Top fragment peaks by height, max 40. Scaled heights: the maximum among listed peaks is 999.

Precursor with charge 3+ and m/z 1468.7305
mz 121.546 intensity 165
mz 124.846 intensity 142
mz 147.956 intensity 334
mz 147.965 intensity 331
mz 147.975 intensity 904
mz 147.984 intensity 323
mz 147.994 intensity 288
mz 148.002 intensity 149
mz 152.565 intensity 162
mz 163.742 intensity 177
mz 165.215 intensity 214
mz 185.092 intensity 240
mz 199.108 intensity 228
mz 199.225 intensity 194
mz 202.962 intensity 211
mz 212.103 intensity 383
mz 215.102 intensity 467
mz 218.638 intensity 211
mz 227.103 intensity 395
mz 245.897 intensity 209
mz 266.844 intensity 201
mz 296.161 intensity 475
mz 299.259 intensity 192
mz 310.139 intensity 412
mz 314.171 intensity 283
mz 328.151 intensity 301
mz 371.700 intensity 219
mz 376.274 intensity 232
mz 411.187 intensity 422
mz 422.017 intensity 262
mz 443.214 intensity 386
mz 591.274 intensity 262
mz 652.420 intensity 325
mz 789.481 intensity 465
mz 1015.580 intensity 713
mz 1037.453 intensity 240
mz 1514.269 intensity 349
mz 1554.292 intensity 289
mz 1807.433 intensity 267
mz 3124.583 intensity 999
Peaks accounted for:
- y1 +K[TMT6plex], 376.274
- y3 +YI, 652.420
- y4 +H, 789.481
- y6 +PE, 1015.580
- y22 2+, 1514.269
- y23 +P, 3124.583
- b2 +[Acetyl]-AT, 215.102
- b3 +V, 314.171
- b4 +E, 443.214
- y23-NH3 2+, 1554.292
- b3-H2O, 296.161
- internal-PET-H2O, 310.139
- internal-PET, 328.151
Peptide: [Acetyl]-ATVEPETTPTPNPPPTEEEK[TMT6plex]TESNQEVANPEHYIK[TMT6plex]
Assignment confidence: strong
Modifications: acetylation on the N-terminus, a TMT 6/10/11-plex tag on K20 and a TMT 6/10/11-plex tag on K35; Monoisotopic mass: 4403.1698 Da; Intensity explained: 44%; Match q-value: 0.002; Residues the ladder does not order: A1-T2, P5-N12, P14-N29, P30-E31, Y33-I34

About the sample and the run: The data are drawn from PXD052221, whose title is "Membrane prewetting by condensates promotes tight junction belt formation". Taxon: Canis lupus familiaris. Time-resolved APEX2 proximity proteomics of ZO-1 in MDCK-II cells after a calcium switch, to follow how tight junction composition changes during belt assembly. Samples are compared with the calcium-depleted state (time zero) using TMT10plex labelling. Sample conditions: strain: MDCK-II. Peptides were generated by digestion with trypsin. Instrument for these spectra: Orbitrap Fusion Lumos.